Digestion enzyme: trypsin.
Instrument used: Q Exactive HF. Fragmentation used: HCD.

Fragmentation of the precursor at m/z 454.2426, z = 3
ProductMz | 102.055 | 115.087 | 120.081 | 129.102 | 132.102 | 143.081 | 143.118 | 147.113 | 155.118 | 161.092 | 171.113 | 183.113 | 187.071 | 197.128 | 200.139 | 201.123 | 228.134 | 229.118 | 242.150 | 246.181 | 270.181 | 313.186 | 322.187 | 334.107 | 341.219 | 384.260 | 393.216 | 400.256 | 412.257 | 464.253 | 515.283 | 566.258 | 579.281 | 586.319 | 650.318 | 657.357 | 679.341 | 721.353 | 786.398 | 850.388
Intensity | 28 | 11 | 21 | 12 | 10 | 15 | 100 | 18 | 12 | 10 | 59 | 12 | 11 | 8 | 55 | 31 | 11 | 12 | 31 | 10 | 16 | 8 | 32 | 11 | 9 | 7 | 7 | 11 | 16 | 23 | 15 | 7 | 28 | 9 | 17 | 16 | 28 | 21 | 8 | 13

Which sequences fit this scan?
GLVAAVEAADAM[Oxidation]VK 99%

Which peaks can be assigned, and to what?
* 147.113 = y1 +K
* 246.181 = y2 +V
* 393.216 = y3 +M[Oxidation]
* 464.253 = y4 +A
* 579.281 = y5 +D
* 650.318 = y6 +A
* 721.353 = y7 +A
* 171.113 = b2 +GL
* 270.181 = b3 +V
* 341.219 = b4 +A
* 412.257 = b5 +A
* 129.102 = y1-18
* 400.256 = y4-64
* 515.283 = y5-64
* 586.319 = y6-64
* 657.357 = y7-64
* 786.398 = y8-64
* 143.118 = a2
* 384.260 = a5
* 115.087 = int AA-28
* 143.081 = int AA
* 187.071 = int AD
* 201.123 = int VE-28
* 229.118 = int VE
* 242.150 = int VAA
* 334.107 = int DAM[Oxidation]
* 102.055 = immonium E